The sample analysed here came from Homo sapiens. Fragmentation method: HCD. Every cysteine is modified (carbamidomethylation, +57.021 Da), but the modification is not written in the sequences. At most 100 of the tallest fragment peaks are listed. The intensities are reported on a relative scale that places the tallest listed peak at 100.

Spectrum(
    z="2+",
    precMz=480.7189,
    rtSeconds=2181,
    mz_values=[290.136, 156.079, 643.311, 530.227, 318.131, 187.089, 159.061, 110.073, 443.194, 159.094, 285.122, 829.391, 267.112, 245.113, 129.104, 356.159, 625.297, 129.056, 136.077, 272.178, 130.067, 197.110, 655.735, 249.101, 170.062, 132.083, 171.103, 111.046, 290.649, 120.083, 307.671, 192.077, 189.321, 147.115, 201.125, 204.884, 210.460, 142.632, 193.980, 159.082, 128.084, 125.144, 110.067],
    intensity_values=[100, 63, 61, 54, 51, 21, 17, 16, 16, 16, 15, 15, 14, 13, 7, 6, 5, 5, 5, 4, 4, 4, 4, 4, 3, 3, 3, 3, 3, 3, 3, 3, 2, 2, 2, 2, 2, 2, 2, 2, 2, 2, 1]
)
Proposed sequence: MWISSAEH (confidence 99%)
Modifications: none
Calculated mass: 959.4171 Da
Cleavages seen: 7 of 7
Neutral mass: 959.423 Da
Fragment annotation:
- y1 +H, 156.079
- y2 +E, 285.122
- y3 +A, 356.159
- y4 +S, 443.194
- y5 +S, 530.227
- y6 +I, 643.311
- y7 +W, 829.391
- b2 +MW, 318.131
- y2-H2O, 267.112
- y6-H2O, 625.297
- a2, 290.136
- int(IS), 201.125
- Imm-H, 110.073
- Imm-W, 159.094